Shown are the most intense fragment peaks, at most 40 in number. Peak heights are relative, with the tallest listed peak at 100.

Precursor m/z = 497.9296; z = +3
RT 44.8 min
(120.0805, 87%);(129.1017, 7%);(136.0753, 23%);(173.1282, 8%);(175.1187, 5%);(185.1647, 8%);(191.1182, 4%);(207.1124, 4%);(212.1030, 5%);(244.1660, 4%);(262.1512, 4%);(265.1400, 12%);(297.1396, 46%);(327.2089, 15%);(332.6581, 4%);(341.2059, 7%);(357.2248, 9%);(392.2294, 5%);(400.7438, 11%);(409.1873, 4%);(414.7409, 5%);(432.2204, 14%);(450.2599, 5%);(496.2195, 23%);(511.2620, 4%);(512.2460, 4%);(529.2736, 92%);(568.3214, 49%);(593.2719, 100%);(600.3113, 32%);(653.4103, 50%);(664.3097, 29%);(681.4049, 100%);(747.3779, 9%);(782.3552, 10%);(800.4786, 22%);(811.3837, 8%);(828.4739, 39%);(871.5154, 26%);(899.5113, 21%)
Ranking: {"SIRPNLFAPSM(+15.99)SR": "confident, 99%"}
Order taken from the database: S1-R3, P4-N5
Fragment ions:
120.08  Imm-F
173.13  a2
175.12  y1
212.10  internal PN
262.15  y2
265.14  y5-64^2
297.14  y5^2
332.66  y6^2
341.21  b6^2
357.22  b3
409.19  y3
414.74  b7^2
432.22  y4-64
450.26  b8^2
496.22  y4
529.27  y5-64
568.32  b5
593.27  y5
600.31  y6-64
653.41  a6
664.31  y6
681.40  b6
747.38  y7-64
800.48  a7
811.38  y7
828.47  b7
871.52  a8
899.51  b8

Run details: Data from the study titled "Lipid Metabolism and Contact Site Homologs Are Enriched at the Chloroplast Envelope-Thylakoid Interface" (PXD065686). Species of origin: Lathyrus oleraceus. The sample: material: chloroplast membrane fraction; extract: sucrose gradient membrane fraction, in-gel tryptic digest. Protein digestion was performed with trypsin. The mass spectrometer was Orbitrap Eclipse.